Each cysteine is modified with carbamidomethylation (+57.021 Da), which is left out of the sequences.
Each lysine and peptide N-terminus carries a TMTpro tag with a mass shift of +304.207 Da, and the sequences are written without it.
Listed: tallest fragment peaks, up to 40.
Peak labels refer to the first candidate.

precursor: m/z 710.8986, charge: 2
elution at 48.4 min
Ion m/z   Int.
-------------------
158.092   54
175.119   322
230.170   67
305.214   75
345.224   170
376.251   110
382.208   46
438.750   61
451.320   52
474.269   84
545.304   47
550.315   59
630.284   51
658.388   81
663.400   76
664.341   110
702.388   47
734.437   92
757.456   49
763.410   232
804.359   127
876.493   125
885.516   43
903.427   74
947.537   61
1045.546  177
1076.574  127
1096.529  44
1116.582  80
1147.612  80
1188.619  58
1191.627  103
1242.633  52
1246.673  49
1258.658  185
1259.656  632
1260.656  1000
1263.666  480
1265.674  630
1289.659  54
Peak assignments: {"y1": 175.119, "y3": 345.224, "y4": 474.269, "y5": 545.304, "y6": 658.388, "y7": 757.456, "y8": 885.516, "y9": 1045.546, "b1": 376.251, "b3": 664.341, "b4": 763.410, "b5": 876.493, "b6": 947.537, "b7": 1076.574, "b8": 1147.612, "b9": 1246.673, "y1-17": 158.092, "p-17^2": 702.388, "cleaved tag": 305.214}
Match: ACQVIAEAVR
Probability: 99%
Monoisotopic mass: 1419.7829 Da
Precursor error: -0.2 ppm
Bond coverage: 9 of 9

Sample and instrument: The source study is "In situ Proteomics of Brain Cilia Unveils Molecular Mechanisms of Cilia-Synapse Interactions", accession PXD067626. Taxon: Mus musculus. Sample conditions: extract: streptavidin-enriched biotinylated proteins; fraction: fraction 5. Digestion protease: trypsin. Fragmentation by HCD.